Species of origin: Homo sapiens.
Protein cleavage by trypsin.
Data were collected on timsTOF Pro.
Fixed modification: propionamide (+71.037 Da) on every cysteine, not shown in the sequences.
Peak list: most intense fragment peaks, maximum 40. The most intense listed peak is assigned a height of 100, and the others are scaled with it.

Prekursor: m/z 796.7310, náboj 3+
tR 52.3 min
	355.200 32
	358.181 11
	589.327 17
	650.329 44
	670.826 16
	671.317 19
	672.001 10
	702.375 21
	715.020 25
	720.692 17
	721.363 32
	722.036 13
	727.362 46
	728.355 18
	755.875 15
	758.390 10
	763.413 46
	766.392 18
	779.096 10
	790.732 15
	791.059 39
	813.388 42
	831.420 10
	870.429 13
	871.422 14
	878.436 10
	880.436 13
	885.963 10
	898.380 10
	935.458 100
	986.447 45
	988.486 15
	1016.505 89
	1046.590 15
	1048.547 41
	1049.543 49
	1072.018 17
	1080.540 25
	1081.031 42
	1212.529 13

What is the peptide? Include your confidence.
DLQGGEKEEPEKLGDICTSLR
Assignment confidence: 99%

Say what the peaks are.
internal-PEK 355.200; y5 650.329; b12^2 670.826; y19^3 720.692; b13^2 727.362; b7 728.355; b14^2 755.875; y20^3 758.390; y6 763.413; y13^2 766.392; precursor-H2O^3 790.732; precursor-NH3^3 791.059; b15^2 813.388; y7 878.436; y15-H2O^2 885.963; y8 935.458; b9 986.447; y18^2 1016.505; y9 1048.547; y9 iso1 1049.543; y19-NH3^2 1072.018; y19^2 1080.540; b11 1212.529